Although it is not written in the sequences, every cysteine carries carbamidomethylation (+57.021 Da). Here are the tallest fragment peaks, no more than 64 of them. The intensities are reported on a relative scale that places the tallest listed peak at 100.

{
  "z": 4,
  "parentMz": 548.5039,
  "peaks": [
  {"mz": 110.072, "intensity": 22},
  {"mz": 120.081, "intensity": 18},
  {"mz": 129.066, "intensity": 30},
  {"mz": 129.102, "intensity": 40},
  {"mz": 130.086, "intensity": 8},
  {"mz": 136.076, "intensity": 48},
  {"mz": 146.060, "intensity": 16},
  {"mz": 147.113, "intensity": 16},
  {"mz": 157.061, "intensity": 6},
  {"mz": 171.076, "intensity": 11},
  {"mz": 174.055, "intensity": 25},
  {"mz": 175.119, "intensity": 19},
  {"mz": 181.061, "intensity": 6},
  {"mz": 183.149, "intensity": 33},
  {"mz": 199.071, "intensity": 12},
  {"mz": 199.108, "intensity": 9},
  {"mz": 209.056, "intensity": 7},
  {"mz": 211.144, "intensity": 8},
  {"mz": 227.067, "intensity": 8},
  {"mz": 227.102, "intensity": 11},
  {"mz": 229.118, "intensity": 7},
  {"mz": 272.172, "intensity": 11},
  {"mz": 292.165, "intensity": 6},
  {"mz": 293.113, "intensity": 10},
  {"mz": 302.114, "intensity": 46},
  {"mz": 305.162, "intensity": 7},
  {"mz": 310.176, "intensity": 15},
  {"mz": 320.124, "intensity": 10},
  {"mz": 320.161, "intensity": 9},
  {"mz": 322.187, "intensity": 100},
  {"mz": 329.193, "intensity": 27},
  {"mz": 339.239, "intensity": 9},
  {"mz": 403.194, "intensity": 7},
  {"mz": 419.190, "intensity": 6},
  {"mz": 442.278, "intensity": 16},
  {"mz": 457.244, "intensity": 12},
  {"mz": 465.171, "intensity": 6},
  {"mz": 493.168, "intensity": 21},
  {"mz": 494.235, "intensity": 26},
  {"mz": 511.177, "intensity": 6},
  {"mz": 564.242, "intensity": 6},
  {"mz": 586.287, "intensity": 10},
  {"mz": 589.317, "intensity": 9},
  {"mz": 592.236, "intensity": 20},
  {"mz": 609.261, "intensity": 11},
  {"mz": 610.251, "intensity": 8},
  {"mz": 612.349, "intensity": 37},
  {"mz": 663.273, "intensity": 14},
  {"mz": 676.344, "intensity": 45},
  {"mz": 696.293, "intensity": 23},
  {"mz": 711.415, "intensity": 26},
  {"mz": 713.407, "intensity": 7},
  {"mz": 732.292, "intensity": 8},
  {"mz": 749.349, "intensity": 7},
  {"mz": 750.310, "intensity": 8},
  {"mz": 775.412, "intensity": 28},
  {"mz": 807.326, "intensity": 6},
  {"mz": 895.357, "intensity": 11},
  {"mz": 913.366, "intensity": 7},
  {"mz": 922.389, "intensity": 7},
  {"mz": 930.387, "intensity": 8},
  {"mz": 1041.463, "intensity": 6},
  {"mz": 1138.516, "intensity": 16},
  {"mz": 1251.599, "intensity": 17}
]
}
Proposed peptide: EDEHVASYKPIPESDGDFR
Reliability: 0.90
Modifications: none
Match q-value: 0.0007
From protein: alpha-glucosidase (LOC118275538, A0A9R0EUG7)
Protein's organism: Spodoptera frugiperda
Order not shown by the fragments: E1-H4, A6-I11, P12-E13, G16-D17
Annotation:
imm(H)	110.072
imm(F)	120.081
imm(Y)	136.076
y1	175.119
b2-H2O	227.067
y2-NH3	305.162
internal-GDF	320.124
y2	322.187
internal-KPI	339.239
b4-H2O	493.168
y4	494.235
b4	511.177
b5-H2O	592.236
y5	609.261
b5	610.251
b6-H2O	663.273
y6	696.293
b7-H2O	750.310
y7-H2O	807.326
b8-H2O	913.366
y8	922.389
b9-H2O	1041.463
b10-H2O	1138.516
b11-H2O	1251.599

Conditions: Organisms in this study: Spodoptera frugiperda and Trichoplusia ni. The sample: strain: Sf21; material: cells; extract: tryptic peptides, high pH reversed-phase prefractionated; method: MaxQuant Andromeda peak list, HCD FTMS. Proteolytic enzyme: trypsin. Fragment m/z values are singly charged equivalents where a charge could be assigned, and as recorded otherwise.